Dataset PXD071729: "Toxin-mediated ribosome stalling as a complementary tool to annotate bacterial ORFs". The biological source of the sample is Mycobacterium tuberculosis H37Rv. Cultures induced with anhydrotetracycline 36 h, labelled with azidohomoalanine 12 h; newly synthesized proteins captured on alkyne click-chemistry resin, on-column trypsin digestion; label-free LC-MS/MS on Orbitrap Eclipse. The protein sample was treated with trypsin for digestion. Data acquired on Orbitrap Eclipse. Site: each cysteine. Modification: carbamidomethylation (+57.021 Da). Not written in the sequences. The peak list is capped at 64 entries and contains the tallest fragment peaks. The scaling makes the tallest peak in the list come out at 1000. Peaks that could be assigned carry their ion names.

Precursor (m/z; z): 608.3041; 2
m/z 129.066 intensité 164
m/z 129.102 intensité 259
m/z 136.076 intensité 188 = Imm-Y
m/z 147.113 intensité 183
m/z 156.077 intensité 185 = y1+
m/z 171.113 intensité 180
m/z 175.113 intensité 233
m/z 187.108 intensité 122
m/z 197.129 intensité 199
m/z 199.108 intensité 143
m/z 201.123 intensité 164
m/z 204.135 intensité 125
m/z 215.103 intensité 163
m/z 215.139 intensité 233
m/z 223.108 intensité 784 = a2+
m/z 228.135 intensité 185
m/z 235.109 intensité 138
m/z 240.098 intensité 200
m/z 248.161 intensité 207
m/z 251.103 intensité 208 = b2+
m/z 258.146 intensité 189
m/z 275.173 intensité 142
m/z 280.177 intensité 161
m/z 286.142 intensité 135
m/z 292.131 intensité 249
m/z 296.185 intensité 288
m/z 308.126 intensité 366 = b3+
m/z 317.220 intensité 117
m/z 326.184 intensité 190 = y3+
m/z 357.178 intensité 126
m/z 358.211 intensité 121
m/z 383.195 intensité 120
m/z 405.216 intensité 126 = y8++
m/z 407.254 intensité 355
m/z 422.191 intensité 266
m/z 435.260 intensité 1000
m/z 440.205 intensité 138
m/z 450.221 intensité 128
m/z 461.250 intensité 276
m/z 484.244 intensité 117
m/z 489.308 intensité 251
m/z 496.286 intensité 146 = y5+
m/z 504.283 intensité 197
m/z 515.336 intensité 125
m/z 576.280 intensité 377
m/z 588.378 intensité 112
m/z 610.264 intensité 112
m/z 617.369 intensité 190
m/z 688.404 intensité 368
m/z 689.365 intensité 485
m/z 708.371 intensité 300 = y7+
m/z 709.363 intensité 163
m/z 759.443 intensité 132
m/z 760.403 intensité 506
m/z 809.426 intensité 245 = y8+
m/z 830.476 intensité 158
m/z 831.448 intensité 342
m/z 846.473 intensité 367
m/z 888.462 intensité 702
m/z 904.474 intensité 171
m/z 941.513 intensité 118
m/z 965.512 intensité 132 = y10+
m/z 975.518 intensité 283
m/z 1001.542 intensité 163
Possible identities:
1. SYGVTPDAVIGH [very strong, 99%]
Chemical formula: C54H82N14O18 | Theoretical neutral mass: 1214.5932 Da | Mass error: +0.4 ppm | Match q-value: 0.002 | Source protein: Phenolphthiocerol/phthiocerol polyketide synthase subunit C (ppsC, P96202) | Position in protein: 648-659 | Taxon: Mycobacterium tuberculosis | Termini: one end was not made by the enzyme